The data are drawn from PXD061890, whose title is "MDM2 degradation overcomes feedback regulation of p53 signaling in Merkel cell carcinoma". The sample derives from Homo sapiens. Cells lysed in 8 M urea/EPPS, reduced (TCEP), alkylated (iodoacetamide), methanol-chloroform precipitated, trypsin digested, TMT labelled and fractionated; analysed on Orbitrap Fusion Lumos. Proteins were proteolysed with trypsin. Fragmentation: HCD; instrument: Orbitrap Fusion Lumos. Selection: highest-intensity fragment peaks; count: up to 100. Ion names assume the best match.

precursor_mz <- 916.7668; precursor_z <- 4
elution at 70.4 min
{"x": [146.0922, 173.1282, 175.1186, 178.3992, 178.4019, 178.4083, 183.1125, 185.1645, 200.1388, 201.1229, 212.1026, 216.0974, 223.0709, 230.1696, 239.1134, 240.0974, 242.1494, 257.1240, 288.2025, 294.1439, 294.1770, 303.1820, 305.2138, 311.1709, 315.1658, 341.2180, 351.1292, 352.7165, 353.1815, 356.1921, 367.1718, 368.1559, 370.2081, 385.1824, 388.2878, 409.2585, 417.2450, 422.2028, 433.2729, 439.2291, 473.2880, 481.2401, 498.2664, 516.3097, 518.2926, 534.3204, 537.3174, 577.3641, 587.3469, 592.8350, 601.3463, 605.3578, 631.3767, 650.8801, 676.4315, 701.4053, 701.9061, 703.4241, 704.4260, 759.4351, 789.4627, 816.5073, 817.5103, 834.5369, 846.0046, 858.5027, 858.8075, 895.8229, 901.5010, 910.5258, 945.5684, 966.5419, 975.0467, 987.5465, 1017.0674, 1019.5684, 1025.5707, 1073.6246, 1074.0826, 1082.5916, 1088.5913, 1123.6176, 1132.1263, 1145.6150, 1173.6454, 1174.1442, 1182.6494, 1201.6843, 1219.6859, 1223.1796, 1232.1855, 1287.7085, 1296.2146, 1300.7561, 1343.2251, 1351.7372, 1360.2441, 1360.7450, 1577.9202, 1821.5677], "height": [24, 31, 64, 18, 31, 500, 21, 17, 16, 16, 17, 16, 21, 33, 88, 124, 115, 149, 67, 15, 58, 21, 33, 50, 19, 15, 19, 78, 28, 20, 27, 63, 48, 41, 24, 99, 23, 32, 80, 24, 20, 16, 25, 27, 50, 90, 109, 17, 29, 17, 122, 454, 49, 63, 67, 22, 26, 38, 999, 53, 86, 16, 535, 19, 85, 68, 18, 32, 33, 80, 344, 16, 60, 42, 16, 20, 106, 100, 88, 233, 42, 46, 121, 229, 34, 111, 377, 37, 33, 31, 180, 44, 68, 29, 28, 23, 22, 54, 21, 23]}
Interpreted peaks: y1 (175.1186); y2 (288.2025); y3 (417.2450); y4 (518.2926); y5 (631.3767); y6 (759.4351); y7 (858.5027); y8 (987.5465); y9 (1088.5913); y10 (1145.6150); y11 (1577.9202); y11++ (789.4627); y12++ (846.0046); y13++ (910.5258); y14++ (975.0467); y15++ (1025.5707); y16++ (1082.5916); y17++ (1132.1263); y18++ (1182.6494); y19++ (1232.1855); y20++ (1296.2146); y21++ (1360.2441); b1 (433.2729); b2 (534.3204); b3 (605.3578); b4 (704.4260); b5 (817.5103); b6 (945.5684); b7 (1073.6246); b8 (1201.6843); b9 (1300.7561); y14-NH3++ (966.5419); y16-NH3++ (1074.0826); y17-NH3++ (1123.6176); y18-H2O++ (1173.6454); y18-NH3++ (1174.1442); y19-H2O++ (1223.1796); y20-NH3++ (1287.7085); y21-NH3++ (1351.7372); b2-H2O (516.3097); b3-H2O (587.3469); a3 (577.3641); a4 (676.4315); int VT-CO (173.1282); int VT-H2O (183.1125); int VT (201.1229); int NT (216.0974); int LQ (242.1494); int QQ (257.1240); int TVN (315.1658); int VLQ (341.2180); int QQV (356.1921); int LQQ (370.2081); int QQQ (385.1824); int LQQQ (498.2664); whole tag (305.2138); y21++ isotope (1360.7450)
Assignment: [+304.2071]-QTAVLQQQVTVNTEELK[+304.2071]GTEVQLTELR
Match confidence: 99%
Theoretical neutral mass: 3663.0340 Da
Mass error: +1.1 ppm
Intensity explained: 74%
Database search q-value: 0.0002
Protein match: Keratin, type I cytoskeletal 20 (KRT20, P35900)
Protein positions: 264-290
Taxon: Homo sapiens
Measured neutral mass: 3663.038 Da
Order taken from the database: none